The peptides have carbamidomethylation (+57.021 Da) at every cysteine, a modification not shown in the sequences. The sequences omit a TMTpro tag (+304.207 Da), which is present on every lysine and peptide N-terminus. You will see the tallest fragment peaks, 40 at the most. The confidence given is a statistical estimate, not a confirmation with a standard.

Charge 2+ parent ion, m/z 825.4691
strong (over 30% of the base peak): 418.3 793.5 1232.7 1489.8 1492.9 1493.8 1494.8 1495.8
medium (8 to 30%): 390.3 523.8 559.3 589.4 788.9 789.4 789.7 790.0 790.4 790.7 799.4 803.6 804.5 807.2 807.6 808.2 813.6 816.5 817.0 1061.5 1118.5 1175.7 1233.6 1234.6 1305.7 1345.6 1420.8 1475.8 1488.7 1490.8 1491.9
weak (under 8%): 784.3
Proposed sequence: LGGGPYNTAVALGR (confidence 99%)
Elemental formula: C67[13C]7H121N19[15N]2O21
Monoisotopic mass: 1648.9221 Da
Bond coverage: 7 of 13
Observed mass: 1648.924 Da
Residues the ladder does not order: P5-V10, L12-G13
Fragment matches: 1061.5 -> y10; 1118.5 -> y11; 1175.7 -> y12; 1232.7 -> y13; 418.3 -> b1; 589.4 -> b4; 1234.6 -> b10; 1305.7 -> b11; 1475.8 -> b13; 784.3 -> y8-NH3; 390.3 -> a1; 816.5 -> parent-H2O²⁺; 1233.6 -> y13 13C

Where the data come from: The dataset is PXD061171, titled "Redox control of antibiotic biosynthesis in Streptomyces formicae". Species: Streptomyces formicae. Sample conditions: material: whole-cell biomass; medium: SFM agar; time: 5 days growth. The digesting enzyme was trypsin. MS2 spectra: CID, acquired on Orbitrap Eclipse. Fragment masses are of low resolution, good to about 0.5 m/z.